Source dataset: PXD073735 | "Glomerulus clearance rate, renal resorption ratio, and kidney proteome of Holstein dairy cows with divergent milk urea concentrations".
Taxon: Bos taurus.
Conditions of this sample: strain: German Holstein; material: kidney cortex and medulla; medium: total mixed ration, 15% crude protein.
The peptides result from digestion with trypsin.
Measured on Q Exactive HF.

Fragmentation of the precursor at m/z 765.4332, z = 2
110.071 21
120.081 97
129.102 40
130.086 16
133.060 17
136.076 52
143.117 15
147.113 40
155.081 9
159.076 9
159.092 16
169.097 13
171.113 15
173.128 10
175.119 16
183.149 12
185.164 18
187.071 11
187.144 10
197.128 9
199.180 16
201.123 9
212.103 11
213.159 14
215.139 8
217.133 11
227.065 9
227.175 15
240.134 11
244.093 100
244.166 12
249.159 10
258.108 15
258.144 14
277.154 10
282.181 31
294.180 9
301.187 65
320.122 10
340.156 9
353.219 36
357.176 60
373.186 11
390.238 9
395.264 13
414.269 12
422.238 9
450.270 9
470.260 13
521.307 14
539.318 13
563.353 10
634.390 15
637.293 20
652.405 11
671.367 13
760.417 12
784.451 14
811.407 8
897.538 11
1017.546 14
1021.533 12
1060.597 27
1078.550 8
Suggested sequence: DQLIYLLEQLPGK
Probability: 0.99
Also possible: -
Mods: none; Molecular formula: C71H116N16O21; Calculated monoisotopic mass: 1528.8501 Da; Mass error: +1.1 ppm; Cleavages seen: 9 of 12; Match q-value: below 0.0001; Protein match: Vacuolar protein sorting-associated protein 33B (VPS33B, Q2HJ18); Protein positions: 24-36; Observed mass: 1528.852 Da; Stretches of unproven order: D1-Q2, E8-Q9, P11-G12
Peak identities:
110.071 21 ?
120.081 97 ?
129.102 40 y(1)-H2O
130.086 16 y(1)-NH3
133.060 17 ?
136.076 52 imm(Y)
143.117 15 ?
147.113 40 y(1)
155.081 9 ?
159.076 9 ?
159.092 16 ?
169.097 13 ?
171.113 15 ?
173.128 10 ?
175.119 16 ?
183.149 12 ?
185.164 18 ?
187.071 11 ?
187.144 10 ?
197.128 9 ?
199.180 16 ?
201.123 9 ?
212.103 11 ?
213.159 14 ?
215.139 8 ?
217.133 11 ?
227.065 9 b(2)-NH3
227.175 15 ?
240.134 11 ?
244.093 100 b(2)
244.166 12 ?
249.159 10 ?
258.108 15 ?
258.144 14 ?
277.154 10 ?
282.181 31 ?
294.180 9 ?
301.187 65 y(3)
320.122 10 ?
340.156 9 ?
353.219 36 ?
357.176 60 b(3)
373.186 11 ?
390.238 9 int LIY
395.264 13 ?
414.269 12 y(4)
422.238 9 ?
450.270 9 ?
470.260 13 b(4)
521.307 14 ?
539.318 13 ?
563.353 10 ?
634.390 15 ?
637.293 20 ?
652.405 11 ?
671.367 13 y(6)
760.417 12 ?
784.451 14 y(7)
811.407 8 ?
897.538 11 y(8)
1017.546 14 ?
1021.533 12 ?
1060.597 27 y(9)
1078.550 8 ?